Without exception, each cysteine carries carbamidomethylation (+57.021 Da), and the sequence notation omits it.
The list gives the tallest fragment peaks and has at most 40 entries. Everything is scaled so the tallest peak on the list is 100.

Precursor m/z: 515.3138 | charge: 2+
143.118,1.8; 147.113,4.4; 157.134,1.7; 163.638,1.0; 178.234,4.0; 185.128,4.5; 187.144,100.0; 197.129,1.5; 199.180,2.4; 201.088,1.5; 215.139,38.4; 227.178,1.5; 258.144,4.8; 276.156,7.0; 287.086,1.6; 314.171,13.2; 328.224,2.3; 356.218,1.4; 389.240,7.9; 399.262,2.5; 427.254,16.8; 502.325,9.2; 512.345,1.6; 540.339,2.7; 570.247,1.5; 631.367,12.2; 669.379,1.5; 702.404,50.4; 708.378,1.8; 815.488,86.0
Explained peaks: y1 147.113, internal LA-28 157.134, internal LA 185.128, a2 187.144, b2-18 197.129, internal LL-28 199.180, internal AE 201.088, b2 215.139, internal LL 227.178, y2-18 258.144, y2 276.156, internal LAE 314.171, b3 328.224, internal ELI 356.218, y3 389.240, b4 399.262, internal LLAE 427.254, y4 502.325, y5 631.367, y6 702.404, y7 815.488
Top candidate: TLLAELIEK
Certainty: 99%
Close rivals: nothing close
Modified residues: none; Formula: C47H84N10O15; Monoisotopic mass: 1028.6118 Da; Error: +1.2 ppm; Explained intensity: 95%; Bond coverage: 7 of 8; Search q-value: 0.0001; Observed mass: 1028.613 Da; Residues whose order the peaks leave open: T1-L2

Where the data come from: The study covers Spodoptera frugiperda and Trichoplusia ni. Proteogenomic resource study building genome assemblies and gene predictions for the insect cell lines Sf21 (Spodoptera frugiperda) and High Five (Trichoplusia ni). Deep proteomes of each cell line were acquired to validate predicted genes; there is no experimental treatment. Sample conditions: strain: High Five; material: cells; extract: tryptic peptides, high pH reversed-phase prefractionated; method: MaxQuant Andromeda peak list, HCD FTMS. enzyme=trypsin. Processing: isotope clusters collapsed and converted to charge 1; other peaks left as measured.